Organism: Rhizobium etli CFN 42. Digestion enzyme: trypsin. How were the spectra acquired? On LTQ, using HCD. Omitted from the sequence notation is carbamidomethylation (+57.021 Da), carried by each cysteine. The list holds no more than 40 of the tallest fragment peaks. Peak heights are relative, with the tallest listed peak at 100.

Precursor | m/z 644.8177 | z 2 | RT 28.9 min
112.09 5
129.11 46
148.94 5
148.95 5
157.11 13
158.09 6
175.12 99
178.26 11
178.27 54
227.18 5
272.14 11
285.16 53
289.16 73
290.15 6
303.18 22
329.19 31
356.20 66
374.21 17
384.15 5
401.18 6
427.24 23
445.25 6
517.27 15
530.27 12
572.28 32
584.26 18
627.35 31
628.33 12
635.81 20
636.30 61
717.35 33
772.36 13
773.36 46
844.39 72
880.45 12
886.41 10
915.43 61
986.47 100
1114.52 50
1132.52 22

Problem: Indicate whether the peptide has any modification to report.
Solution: No modification to report.

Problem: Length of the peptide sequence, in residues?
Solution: Peptide length = 11 residues.

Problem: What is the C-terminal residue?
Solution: Arginine, symbol R.

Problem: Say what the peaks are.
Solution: 175.12: y1 | 636.30: p-NH3^2 | 1114.52: b10 | 717.35: y6 | 572.28: b5 | 1132.52: y10 | 635.81: p-H2O^2 | 517.27: y4 | 157.11: y1-H2O | 772.36: b7 | 272.14: y2-H2O | 886.41: b8 | 290.15: y2 | 158.09: y1-NH3 | 112.09: R-NH3 immonium

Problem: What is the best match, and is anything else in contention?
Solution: RTQADAENIDR (firm)

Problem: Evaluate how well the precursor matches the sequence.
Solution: Theory gives m/z 644.8156; the error is then +3.2 ppm.

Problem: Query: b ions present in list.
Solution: b5, b7, b8 and b10.

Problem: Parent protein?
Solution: ABC transporter, permease protein (RHE_CH00120, Q2KDZ1), residues 519 to 529.